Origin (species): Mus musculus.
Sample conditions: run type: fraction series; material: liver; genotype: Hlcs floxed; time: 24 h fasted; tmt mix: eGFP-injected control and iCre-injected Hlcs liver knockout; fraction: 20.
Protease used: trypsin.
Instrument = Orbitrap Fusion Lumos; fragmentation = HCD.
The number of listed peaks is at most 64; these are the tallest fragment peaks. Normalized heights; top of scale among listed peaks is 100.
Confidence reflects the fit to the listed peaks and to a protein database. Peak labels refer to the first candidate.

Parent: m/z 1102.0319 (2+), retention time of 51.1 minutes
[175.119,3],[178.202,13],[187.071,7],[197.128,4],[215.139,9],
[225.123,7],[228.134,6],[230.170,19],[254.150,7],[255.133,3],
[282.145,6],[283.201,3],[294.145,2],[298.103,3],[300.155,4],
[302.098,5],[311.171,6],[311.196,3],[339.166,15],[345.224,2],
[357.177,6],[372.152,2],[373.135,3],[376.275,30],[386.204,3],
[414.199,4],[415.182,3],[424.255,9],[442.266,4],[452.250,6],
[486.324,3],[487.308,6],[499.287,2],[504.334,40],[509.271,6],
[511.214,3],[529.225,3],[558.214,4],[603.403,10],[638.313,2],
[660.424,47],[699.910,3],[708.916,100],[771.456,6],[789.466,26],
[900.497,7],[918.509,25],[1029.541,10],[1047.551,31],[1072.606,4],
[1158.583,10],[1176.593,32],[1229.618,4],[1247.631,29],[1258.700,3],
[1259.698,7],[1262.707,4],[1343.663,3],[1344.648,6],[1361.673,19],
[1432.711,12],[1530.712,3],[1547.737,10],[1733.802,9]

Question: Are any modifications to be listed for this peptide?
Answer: Yes, it is modified: a TMT 6/10/11-plex tag on K19.

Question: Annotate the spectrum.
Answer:
376.28 y1
504.33 y2
603.40 y3
660.42 y4
789.47 y5
918.51 y6
1047.55 y7
1176.59 y8
1247.63 y9
1361.67 y10
1432.71 y11
1547.74 y12
1733.80 y14
300.16 b3
357.18 b4
486.32 y2-H2O
487.31 y2-NH3
771.46 y5-H2O
900.50 y6-H2O
1029.54 y7-H2O
1158.58 y8-H2O
1229.62 y9-H2O
1343.66 y10-H2O
1344.65 y10-NH3
1530.71 y12-NH3
225.12 b2-H2O
282.15 b3-H2O
339.17 b4-H2O
452.25 b5-H2O
509.27 b6-H2O
638.31 b7-H2O
215.14 a2
187.07 internal GE
228.13 internal VQ
302.10 internal GED
372.15 internal DANA
373.14 internal GEDA
414.20 internal EGVQ
415.18 internal LGED
230.17 whole tag

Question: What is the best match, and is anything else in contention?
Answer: ELGGLGEDANAEEEEGVQK(tmt) [99%]

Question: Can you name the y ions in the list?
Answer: y1, y2, y3, y4, y5, y6, y7, y8, y9, y10, y11, y12 and y14.